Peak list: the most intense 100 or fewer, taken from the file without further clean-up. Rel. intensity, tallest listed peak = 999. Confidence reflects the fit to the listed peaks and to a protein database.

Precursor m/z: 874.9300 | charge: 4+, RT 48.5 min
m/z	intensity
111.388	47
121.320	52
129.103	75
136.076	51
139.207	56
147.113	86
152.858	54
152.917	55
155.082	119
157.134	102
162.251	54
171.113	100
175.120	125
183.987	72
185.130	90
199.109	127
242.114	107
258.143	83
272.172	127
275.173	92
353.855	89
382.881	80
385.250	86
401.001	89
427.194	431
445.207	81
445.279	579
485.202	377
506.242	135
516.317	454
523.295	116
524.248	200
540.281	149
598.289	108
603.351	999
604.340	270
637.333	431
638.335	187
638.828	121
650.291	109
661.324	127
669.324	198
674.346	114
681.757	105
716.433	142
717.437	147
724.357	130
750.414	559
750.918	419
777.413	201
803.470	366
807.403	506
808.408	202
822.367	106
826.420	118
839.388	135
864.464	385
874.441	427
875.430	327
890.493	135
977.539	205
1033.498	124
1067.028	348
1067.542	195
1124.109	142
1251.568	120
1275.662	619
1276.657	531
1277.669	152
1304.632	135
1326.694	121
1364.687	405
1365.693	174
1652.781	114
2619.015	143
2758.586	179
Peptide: DVHTALSTPGSGQLPGTN[+0.9840]DLASTPGSGSSSISAGLQK (probable)
Mods: deamidation on N18; Backbone bonds with an ion: 14 of 36; Protein match: Disabled homolog 2-interacting protein (DAB2IP, Q5VWQ8); Location: 648-684; Organism: Homo sapiens; Observed mass: 3495.691 Da; Order not shown by the fragments: D1-A5, T8-L14, P15-T23, P24-G27, G34-L35
Fragment assignments:
129.103 → y1-H2O
147.113 → y1
155.082 → int. PG
157.134 → int. AL-CO
171.113 → int. GL
185.130 → int. AL
199.109 → int. TP
242.114 → int. PGS
258.143 → y2-NH3
275.173 → y2
427.194 → int. PGSGQ
445.279 → y4
506.242 → b5-H2O
516.317 → y5
524.248 → b5
540.281 → int. PGSGQL
603.351 → y6
637.333 → b6
638.335 → b6 13C
716.433 → y7
724.357 → b7
803.470 → y8
807.403 → b8-H2O
808.408 → b8-H2O 13C
890.493 → y9
977.539 → y10
1067.028 → y23++
1275.662 → y14
1276.657 → y14 13C
1277.669 → y14 13C2
1364.687 → b14
1365.693 → b14 13C

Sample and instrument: Species: Homo sapiens. The sample was digested using trypsin. The experiment used HCD for fragmentation.